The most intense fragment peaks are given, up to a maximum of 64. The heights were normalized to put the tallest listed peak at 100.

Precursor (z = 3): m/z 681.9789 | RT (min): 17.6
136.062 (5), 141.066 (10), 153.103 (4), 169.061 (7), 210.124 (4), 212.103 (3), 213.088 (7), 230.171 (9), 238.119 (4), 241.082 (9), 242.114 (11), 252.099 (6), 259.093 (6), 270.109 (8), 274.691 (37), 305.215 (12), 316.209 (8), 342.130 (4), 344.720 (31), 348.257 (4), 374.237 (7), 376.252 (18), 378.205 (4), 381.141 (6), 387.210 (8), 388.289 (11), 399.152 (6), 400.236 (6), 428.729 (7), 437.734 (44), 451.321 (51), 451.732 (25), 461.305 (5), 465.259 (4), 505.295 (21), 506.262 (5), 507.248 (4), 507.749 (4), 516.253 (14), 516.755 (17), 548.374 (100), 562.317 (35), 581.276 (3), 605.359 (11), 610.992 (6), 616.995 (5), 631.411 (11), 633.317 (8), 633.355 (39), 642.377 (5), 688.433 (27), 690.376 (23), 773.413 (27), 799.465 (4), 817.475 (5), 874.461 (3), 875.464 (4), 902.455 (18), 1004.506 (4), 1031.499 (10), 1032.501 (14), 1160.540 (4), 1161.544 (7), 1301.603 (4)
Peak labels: int EE-H2O at 241.082, int EE at 259.093, y2^2+ at 274.691, intact tag at 305.215, y3-H3PO4^2+ at 316.209, y4-H3PO4^2+ at 344.720, a1 at 348.257, b1 at 376.252, y1 at 451.321, b2 at 505.295, y2 at 548.374, b3 at 562.317, a4 at 605.359, y3-H3PO4 at 631.411, b4 at 633.355, y4-H3PO4 at 688.433, b5 at 690.376, b6-H3PO4 at 773.413, y5-H3PO4 at 817.475, b7-H3PO4 at 902.455, b8-H3PO4 at 1031.499, b9-H3PO4 at 1160.540
First choice: [TMTpro]-AEGAGT[Phospho]EEEGT[Phospho]PK[TMTpro]
Probability correct: 0.99
Precursor mass error: +2.6 ppm; Intensity explained: 61%; Bonds covered: 7 of 12; Protein: Brain acid soluble protein 1 (Basp1, Q91XV3); Measured neutral mass: 2042.915 Da

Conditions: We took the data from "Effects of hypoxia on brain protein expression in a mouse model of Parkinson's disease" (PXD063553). The sample was obtained from Mus musculus. Recorded for this sample: strain: C57BL/6J; material: substantia nigra; extract: phosphopeptide enrichment (Fe-NTA); method: TMTpro multiplex, Orbitrap LC-MS/MS; mixed conditions: alpha-synuclein monomer or preformed fibril injection, normoxia (21% oxygen) or hypoxia (11% oxygen). enzyme=trypsin. Fragmentation type: HCD.